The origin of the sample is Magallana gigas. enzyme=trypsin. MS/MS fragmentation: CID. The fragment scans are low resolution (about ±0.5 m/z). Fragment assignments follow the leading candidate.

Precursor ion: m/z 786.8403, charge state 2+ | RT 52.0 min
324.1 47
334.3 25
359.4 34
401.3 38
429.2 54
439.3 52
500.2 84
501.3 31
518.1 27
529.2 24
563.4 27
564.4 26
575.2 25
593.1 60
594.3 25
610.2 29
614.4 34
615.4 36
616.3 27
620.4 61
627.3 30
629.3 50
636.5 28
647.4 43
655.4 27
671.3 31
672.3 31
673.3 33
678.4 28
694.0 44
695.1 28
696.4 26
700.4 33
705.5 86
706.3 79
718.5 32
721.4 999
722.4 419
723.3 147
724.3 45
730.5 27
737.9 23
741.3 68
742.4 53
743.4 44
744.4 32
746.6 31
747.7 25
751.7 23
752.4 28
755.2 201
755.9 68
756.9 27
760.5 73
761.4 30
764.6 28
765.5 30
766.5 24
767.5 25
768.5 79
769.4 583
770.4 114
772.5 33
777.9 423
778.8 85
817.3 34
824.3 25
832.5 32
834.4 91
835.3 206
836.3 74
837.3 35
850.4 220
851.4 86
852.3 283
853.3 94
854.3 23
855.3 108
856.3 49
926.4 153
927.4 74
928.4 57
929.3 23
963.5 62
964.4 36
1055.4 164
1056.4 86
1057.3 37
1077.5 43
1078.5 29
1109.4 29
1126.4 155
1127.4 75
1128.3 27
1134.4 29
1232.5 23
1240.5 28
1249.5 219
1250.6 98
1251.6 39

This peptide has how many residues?
The peptide is 14 residues long.

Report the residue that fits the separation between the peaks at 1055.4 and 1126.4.
The step is 71.0; alanine (A) has residue mass 71.0 and matches it.

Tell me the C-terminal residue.
K, that is, lysine.

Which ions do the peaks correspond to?
429.2: b4-H2O
500.2: b5-H2O
501.3: b5-H2O isotope
610.2: y5-NH3
627.3: y5
629.3: b6-H2O
647.4: b6
700.4: b7-H2O
741.3: y6
777.9: parent-H2O^2+
832.5: b8
855.3: y7
856.3: y7 isotope
926.4: y8
927.4: y8 isotope
1055.4: y9
1056.4: y9 isotope
1109.4: y10-NH3
1126.4: y10
1127.4: y10 isotope
1240.5: b11

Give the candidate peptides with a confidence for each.
EGFIAEANNM(ox)M(ox)EGK
Estimated probability: 0.99

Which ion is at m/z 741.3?
The signal at m/z 741.3 is annotated y6: the last 6 residues (NMMEGK), charge 1+.

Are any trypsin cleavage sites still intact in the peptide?
None present.

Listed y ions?
y5, y6, y7, y8, y9 and y10.

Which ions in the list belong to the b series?
b6, b8 and b11.